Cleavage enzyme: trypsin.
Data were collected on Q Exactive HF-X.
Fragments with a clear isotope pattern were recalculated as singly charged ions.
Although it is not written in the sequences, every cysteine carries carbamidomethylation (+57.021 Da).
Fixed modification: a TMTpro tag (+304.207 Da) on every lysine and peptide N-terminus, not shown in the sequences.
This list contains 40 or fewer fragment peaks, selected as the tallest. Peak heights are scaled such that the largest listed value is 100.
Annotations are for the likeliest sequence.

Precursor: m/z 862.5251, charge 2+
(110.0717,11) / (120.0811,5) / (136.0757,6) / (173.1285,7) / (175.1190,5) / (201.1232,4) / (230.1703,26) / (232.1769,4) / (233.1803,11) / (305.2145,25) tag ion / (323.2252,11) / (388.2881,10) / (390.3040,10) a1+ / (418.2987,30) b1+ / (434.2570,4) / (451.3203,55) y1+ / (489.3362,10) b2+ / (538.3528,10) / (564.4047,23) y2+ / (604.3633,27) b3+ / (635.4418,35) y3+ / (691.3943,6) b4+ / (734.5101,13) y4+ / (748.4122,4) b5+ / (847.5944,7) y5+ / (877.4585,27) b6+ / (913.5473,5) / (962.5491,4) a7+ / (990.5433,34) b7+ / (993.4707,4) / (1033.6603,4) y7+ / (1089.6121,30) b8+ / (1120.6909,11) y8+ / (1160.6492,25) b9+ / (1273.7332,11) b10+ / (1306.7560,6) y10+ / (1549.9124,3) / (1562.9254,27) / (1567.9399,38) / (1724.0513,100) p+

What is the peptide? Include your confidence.
- LADSGELVAIK	0.99